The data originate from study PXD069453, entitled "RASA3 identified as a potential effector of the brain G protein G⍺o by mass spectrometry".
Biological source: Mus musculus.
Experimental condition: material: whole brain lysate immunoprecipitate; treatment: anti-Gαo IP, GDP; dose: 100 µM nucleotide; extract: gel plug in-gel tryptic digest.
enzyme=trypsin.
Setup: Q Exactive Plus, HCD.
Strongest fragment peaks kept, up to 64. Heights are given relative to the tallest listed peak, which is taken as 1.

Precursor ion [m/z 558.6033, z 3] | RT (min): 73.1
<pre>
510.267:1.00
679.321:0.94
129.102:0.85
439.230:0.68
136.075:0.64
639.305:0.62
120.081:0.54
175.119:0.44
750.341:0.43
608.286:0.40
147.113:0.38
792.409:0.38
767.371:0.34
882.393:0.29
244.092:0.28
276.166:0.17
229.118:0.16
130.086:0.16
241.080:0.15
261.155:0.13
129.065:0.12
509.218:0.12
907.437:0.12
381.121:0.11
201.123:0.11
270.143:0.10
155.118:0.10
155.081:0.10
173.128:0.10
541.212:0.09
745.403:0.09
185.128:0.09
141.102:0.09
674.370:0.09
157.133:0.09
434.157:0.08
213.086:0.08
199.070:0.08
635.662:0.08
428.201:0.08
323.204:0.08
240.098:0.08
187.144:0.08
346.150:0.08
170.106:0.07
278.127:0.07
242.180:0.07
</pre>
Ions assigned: 175.119 -> y1; 276.166 -> y2; 439.230 -> y3; 510.267 -> y4; 639.305 -> y5; 767.371 -> y6; 882.393 -> y7; 346.150 -> b3; 509.218 -> b4; 608.286 -> b5; 679.321 -> b6; 792.409 -> b7; 907.437 -> b8; 750.341 -> b13^2; 157.133 -> internal AL-CO; 185.128 -> internal AL; 201.123 -> internal LD-CO; 229.118 -> internal LD; 244.092 -> internal DQ; 381.121 -> internal GC(cam)Y; 136.075 -> imm Y
Best candidate: KGC(cam)YVALDQEAYTR
Conf.: 0.99
Other candidates: none close
Mods: carbamidomethylation on C3
Chemical formula: C72H112N20O24S
Calculated mass: 1672.7879 Da
Precursor error: +0.1 ppm
Intensity explained: 65%
Bond coverage: 11 of 13
Source protein: Long-chain fatty acid transport protein 4 (Slc27a4, Q91VE0)
Protein positions: 622-635
Protein's organism: Mus musculus
Order not shown by the fragments: K1-C3